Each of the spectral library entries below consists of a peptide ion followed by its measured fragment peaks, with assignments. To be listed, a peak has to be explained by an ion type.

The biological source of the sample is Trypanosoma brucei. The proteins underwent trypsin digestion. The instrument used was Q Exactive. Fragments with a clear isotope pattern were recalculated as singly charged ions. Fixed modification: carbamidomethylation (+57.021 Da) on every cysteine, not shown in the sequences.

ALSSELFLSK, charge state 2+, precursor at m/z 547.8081
  102.055(7) <immonium E>
  120.081(62) <immonium F>
  129.102(28) <y1-H2O>
  130.086(11) <y1-NH3>
  147.113(19) <y1>
  157.134(100) <a2>
  173.128(7) <internal LS-CO>
  185.129(31) <b2>
  201.123(7) <internal LS>
  217.083(11) <internal SE>
  233.165(8) <internal LF-CO>
  234.145(14) <y2>
  261.160(6) <internal LF>
  304.114(6) <internal SSE>
  347.229(16) <y3>
  417.196(8) <internal LSSE>
  494.298(13) <y4>
  607.383(11) <y5>
  823.455(14) <y7>
  910.488(69) <y8>
Match probability: 0.99

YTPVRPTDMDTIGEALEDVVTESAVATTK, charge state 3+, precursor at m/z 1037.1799
  129.102(9) <y1-H2O>
  136.076(39) <immonium Y>
  147.113(9) <y1>
  171.113(9) <internal IG>
  187.072(12) <internal GE>
  237.124(24) <a2>
  258.108(13) <internal GEA>
  265.119(15) <b2>
  349.208(30) <y3>
  420.246(48) <y4>
  519.315(12) <y5>
  590.348(14) <y6>
  617.338(14) <b5>
  639.305(12) <b11++>
  677.380(36) <y7>
  806.421(38) <y8>
  907.472(100) <y9>
  1006.549(74) <y10>
  1176.538(10) <b10>
  1220.631(41) <y12>
  1277.589(18) <b11>
  1349.657(47) <y13>
  1390.671(20) <b12>
  1533.790(24) <y15>
  1576.727(36) <b14>
  1647.764(45) <b15>
Match probability: 0.99

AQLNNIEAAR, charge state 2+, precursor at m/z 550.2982
  101.072(27) <immonium Q>
  102.056(11) <immonium E>
  175.119(57) <y1>
  183.077(34) <b2-NH3>
  200.103(71) <b2>
  317.193(17) <y3>
  446.236(29) <y4>
  559.319(18) <y5>
  673.365(25) <y6>
  770.377(10) <y7-NH3>
  787.407(71) <y7>
  883.465(16) <y8-NH3>
  900.490(100) <y8>
Match probability: 0.99

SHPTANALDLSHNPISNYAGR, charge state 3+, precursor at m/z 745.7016
  110.072(25) <immonium H>
  136.076(20) <immonium Y>
  175.120(14) <y1>
  197.104(16) <a2>
  207.088(7) <b2-H2O>
  225.099(100) <b2>
  667.319(12) <y6>
  877.454(62) <y8>
  907.438(6) <b9>
  957.469(10) <y18++>
  991.497(24) <y9>
  997.497(7) <y19-NH3++>
  1128.558(8) <y10>
  1215.587(10) <y11>
  1443.692(8) <y13>
  2011.001(97) <y19>
Match probability: 0.99